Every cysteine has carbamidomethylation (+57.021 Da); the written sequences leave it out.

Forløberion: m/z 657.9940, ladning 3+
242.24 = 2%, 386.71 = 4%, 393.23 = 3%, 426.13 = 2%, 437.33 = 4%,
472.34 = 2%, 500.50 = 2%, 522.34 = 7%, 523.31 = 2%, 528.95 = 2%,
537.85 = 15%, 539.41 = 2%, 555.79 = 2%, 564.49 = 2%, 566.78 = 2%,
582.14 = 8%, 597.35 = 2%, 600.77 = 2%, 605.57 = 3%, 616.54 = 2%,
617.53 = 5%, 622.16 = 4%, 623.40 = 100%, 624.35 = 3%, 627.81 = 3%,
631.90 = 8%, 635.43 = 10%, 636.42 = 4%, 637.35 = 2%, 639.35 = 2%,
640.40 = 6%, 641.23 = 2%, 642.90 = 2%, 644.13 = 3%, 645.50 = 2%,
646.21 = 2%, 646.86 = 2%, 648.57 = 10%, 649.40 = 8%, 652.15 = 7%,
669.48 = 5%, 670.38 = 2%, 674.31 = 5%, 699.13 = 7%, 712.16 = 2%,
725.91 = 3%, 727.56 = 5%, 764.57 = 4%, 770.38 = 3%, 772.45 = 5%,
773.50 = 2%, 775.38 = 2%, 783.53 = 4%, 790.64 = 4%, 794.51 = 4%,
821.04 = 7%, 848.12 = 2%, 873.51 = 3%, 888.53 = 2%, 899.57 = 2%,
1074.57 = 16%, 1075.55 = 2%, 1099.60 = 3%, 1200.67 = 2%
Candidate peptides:
  LDRPCQLSETHLEAFR, 99%
Mods: only the fixed ones
Theoretical neutral mass: 1970.9632 Da
Precursor mass error: -1.6 ppm
Intensity explained: 19%
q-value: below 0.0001
Organism: Eubacterium limosum
Observed mass: 1970.960 Da
Order taken from the database: L1-R3, P4-Q6, L7-E9, A14-F15
Peak assignments:
m/z 635.43: y5
m/z 522.34: y4
m/z 669.48: b11++
m/z 772.45: y6
m/z 790.64: b13++
m/z 794.51: y13++
m/z 437.33: y7++
m/z 636.42: y5 13C
m/z 393.23: y3
m/z 1099.60: b9
m/z 725.91: b12++
m/z 873.51: y7
m/z 770.38: b6
m/z 899.57: b15++
m/z 523.31: y4 13C
m/z 1200.67: b10
m/z 773.50: y6 13C

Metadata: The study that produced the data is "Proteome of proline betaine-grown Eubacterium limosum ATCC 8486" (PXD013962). Organism of origin: Eubacterium limosum. Anaerobic cultures harvested at OD600 0.45; cryogrinding, RIPA and urea/thiourea lysis, TCA precipitation, trypsin digestion; 2D LC (high-pH C18, 8 fractions, then low-pH C18) on Orbitrap Fusion with CID/ETD ion-trap MS2. Enzyme used for proteolysis: trypsin. What were the spectra measured on? Orbitrap Fusion. Fragment m/z values are accurate only to about 0.5.